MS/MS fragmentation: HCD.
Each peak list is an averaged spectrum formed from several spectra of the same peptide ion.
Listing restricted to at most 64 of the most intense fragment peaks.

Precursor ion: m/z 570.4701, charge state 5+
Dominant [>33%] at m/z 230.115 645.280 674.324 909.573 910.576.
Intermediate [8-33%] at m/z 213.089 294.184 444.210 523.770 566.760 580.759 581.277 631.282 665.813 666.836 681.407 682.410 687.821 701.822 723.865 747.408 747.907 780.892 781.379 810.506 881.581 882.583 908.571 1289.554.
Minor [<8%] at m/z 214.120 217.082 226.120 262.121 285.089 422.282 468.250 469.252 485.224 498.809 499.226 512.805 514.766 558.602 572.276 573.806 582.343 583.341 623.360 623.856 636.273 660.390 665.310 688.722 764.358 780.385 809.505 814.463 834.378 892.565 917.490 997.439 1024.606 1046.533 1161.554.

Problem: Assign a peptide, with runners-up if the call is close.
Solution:
#1 TSEELHHYYEIVWDEEQTHKFK: 99%

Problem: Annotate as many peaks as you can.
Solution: 294.184 [y2] | 422.282 [y3] | 499.226 [b8^2] | 514.766 [y8-H2O^2] | 523.770 [y8^2] | 572.276 [y9-H2O^2] | 580.759 [b9^2] | 636.273 [b10-H2O^2] | 645.280 [b10^2] | 660.390 [y5] | 665.813 [y10-NH3^2] | 674.324 [y10^2] | 701.822 [b11^2] | 723.865 [y11^2] | 834.378 [b7] | 917.490 [y7] | 997.439 [b8] | 1046.533 [y8] | 1161.554 [y9] | 1289.554 [b10]